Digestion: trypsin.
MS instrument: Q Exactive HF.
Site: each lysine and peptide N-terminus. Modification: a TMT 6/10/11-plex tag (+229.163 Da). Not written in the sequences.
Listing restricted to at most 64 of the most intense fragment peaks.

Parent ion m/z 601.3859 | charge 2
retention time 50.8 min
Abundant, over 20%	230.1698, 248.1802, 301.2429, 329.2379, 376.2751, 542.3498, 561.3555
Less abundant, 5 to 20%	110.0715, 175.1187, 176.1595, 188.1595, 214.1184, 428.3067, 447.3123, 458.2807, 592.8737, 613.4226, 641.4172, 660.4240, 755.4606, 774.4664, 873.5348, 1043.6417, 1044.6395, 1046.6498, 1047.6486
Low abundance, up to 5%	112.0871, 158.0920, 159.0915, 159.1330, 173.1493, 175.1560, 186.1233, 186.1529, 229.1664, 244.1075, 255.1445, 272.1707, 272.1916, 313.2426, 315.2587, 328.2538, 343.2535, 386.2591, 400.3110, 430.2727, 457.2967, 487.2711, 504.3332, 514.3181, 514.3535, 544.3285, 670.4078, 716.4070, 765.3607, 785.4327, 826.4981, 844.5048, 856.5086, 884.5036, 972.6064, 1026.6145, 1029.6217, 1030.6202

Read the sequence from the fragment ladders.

The precursor is at m/z 601.3859, its charge is 2+, and its neutral mass is 1200.757 Da.

y series, read from the C-terminus, starting from water plus a proton (19.018):
y1 376.2751: +357.2573 = K(+229.16)
y2 447.3123: +71.0372 = A
y3 561.3555: +114.0432 = N
y4 660.4240: +99.0685 = V
y5 774.4664: +114.0424 = N
y6 873.5348: +99.0684 = V
Taking the last y ion from MH+ leaves 328.23 = V with the terminal +229.16

b-ion series, N-terminus onward, starting at 1.007 (a proton):
b1 329.2379: +328.2306 = V with the terminal +229.16
b2 428.3067: +99.0688 = V
b3 542.3498: +114.0431 = N
b4 641.4172: +99.0674 = V
b5 755.4606: +114.0434 = N
b6 826.4981: +71.0375 = A
Mass difference, last b ion to MH+ minus H2O: 357.26 = K(+229.16)

For the matched peptide, VVNVNAK, the calculated mass is 1200.760 Da.

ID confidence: 0.99
Assigned peaks: 376.2751 y1, 447.3123 y2, 561.3555 y3, 660.4240 y4, 774.4664 y5, 873.5348 y6, 329.2379 b1, 428.3067 b2, 542.3498 b3, 641.4172 b4, 755.4606 b5, 826.4981 b6, 544.3285 y3-NH3, 856.5086 y6-NH3, 301.2429 a1, 400.3110 a2, 514.3535 a3, 613.4226 a4, 592.8737 precursor-NH3 2+, 186.1233 VN-CO internal, 214.1184 VN internal, 230.1698 whole tag